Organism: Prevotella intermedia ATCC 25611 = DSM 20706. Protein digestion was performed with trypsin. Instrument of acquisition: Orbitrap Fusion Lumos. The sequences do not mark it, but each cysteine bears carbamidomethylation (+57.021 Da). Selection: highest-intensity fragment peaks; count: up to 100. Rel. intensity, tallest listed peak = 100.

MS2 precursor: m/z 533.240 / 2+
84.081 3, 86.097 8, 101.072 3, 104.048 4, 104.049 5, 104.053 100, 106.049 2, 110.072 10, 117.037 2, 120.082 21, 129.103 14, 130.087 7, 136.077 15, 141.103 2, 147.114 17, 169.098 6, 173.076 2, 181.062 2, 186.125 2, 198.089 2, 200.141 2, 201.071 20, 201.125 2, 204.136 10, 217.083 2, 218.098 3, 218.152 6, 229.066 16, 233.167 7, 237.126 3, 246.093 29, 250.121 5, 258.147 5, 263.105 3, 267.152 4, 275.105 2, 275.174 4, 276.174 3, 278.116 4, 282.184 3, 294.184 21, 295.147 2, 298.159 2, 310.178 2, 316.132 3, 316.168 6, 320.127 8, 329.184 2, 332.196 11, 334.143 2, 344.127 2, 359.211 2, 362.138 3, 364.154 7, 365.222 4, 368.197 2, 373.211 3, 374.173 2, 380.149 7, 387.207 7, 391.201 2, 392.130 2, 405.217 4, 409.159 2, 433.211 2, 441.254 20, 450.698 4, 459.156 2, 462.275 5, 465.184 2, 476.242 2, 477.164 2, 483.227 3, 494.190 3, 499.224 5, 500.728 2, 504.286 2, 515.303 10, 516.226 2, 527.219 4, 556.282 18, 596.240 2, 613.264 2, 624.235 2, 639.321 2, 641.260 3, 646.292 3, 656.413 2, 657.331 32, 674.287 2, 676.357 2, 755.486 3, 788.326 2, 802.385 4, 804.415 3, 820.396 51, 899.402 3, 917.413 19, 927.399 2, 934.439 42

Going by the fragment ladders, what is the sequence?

The uncharged mass of the precursor at m/z 533.240 (2+) is 1064.465 Da.

Reading from the C-terminal end, the y series starts at water plus a proton (19.018):
y1 147.114: +128.096 = K
y2 294.184: +147.070 = F
y3 441.254: +147.070 = F
y4 556.282: +115.028 = D
y5 657.331: +101.049 = T
y6 820.396: +163.065 = Y
y7 934.439: +114.043 = N
The gap from the last y ion to the whole peptide (MH+) is 131.03, which corresponds to M

b ions: N-terminus first, starting mass one proton (1.007):
b2 246.093: +245.086 = a gap consistent with M + N
b3 409.159: +163.066 = Y

MNYTDFFK is the matched peptide, and its calculated mass is 1064.464 Da.

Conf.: high
Identified fragments: 147.114 is y1 | 294.184 is y2 | 441.254 is y3 | 556.282 is y4 | 657.331 is y5 | 820.396 is y6 | 934.439 is y7 | 246.093 is b2 | 409.159 is b3 | 129.103 is y1-H2O | 130.087 is y1-NH3 | 276.174 is y2-H2O | 639.321 is y5-H2O | 802.385 is y6-H2O | 917.413 is y7-NH3 | 229.066 is b2-NH3 | 392.130 is b3-NH3 | 218.098 is a2 | 217.083 is TD internal | 250.121 is NY-CO internal | 263.105 is DF internal | 267.152 is FF-CO internal | 278.116 is NY internal | 295.147 is FF internal | 362.138 is YTD-H2O internal | 364.154 is TDF internal | 380.149 is YTD internal | 494.190 is NYTD internal | 527.219 is YTDF internal | 84.081 is imm K-NH3 | 104.053 is imm M | 120.082 is imm F | 136.077 is imm Y